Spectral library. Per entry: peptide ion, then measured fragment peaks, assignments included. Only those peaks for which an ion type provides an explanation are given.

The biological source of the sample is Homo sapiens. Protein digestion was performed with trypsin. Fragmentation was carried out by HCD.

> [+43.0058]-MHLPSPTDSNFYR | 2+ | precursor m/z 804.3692
104.053;4.46% imm M
110.072;34.50% imm H
120.081;10.01% imm F
136.076;9.36% imm Y
175.119;9.43% y1+
223.156;7.96% internal HL-CO
251.151;10.05% internal HL
284.119;6.49% a2+
312.113;100.00% b2+
397.204;5.63% a3+
425.197;22.78% b3+
686.327;14.15% y5+
999.453;5.99% y8+
1165.533;3.67% y10-H2O+
1166.517;4.36% y10-NH3+
1183.540;84.08% y10+
1296.624;7.91% y11+
Assignment confidence: near certain, 99%

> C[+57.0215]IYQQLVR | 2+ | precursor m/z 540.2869
101.072;3.83% imm Q
133.043;17.10% a1+
136.076;33.06% imm Y
158.093;4.53% y1-NH3+
175.119;25.22% y1+
246.127;100.00% a2+
257.161;3.86% y2-NH3+
274.122;8.70% b2+
274.188;5.47% y2+
292.130;8.54% internal YQ
420.189;6.21% internal YQQ
498.305;4.50% y4-NH3+
515.330;10.88% y4+
626.363;6.62% y5-NH3+
643.391;17.38% y5+
806.453;66.06% y6+
919.541;5.73% y7+
Assignment confidence: near certain, 99%